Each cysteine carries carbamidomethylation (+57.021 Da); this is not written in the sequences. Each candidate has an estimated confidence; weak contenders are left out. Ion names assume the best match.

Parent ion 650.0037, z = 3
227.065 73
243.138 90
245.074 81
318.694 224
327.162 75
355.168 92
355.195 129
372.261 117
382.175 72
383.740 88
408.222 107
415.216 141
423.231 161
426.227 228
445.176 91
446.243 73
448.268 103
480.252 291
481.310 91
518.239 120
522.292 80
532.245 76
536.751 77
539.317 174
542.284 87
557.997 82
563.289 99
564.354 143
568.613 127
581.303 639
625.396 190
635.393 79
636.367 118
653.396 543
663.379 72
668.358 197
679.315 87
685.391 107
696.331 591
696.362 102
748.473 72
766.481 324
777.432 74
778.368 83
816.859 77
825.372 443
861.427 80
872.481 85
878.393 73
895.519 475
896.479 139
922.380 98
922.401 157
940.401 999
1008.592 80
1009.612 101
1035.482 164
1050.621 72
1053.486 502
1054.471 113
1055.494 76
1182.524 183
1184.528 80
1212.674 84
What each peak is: 423.231 [y_3]; 480.252 [y_4]; 581.303 [y_5]; 696.331 [y_6]; 825.372 [y_7]; 940.401 [y_8]; 1053.486 [y_9]; 1182.524 [y_10]; 481.310 [b_5]; 653.396 [b_7]; 766.481 [b_8]; 383.740 [b_8++]; 895.519 [b_9]; 448.268 [b_9++]; 1008.592 [b_10]; 563.289 [y_5-H2O]; 679.315 [y_6-NH3]; 922.380 [y_8-H2O]; 1035.482 [y_9-H2O]; 518.239 [y_9-H2O++]; 564.354 [b_6-H2O]; 635.393 [b_7-H2O]; 636.367 [b_7-NH3]; 318.694 [b_7-NH3++]; 748.473 [b_8-H2O]; 227.065 [internal DE-H2O]; 245.074 [internal DE]; 355.195 [internal PGVT]; 415.216 [internal TAIE]; 539.317 [internal PGVTAI]
Peptide candidates: {"KVPGVTAIELDEDTGTFR": "99%"}
Mods: none
Formula: C85H138N22O30
Calculated monoisotopic mass: 1946.9949 Da
Source protein: RNA-binding protein FXR1 (Fxr1, Q61584)
Position in protein: 246-263
Organism: Mus musculus
Stretches of unproven order: K1-V5, T6-A7, T16-R18

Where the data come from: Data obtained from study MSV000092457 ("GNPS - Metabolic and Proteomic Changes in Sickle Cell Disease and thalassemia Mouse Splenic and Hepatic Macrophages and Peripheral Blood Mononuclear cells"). Sample from Mus musculus. Experimental condition: material: spleen macrophages; health: beta-thalassemia; genotype: Hbbth3/+ (heterozygous beta1/beta2 globin deletion). Digestion enzyme: trypsin. Data were collected on timsTOF Pro 2.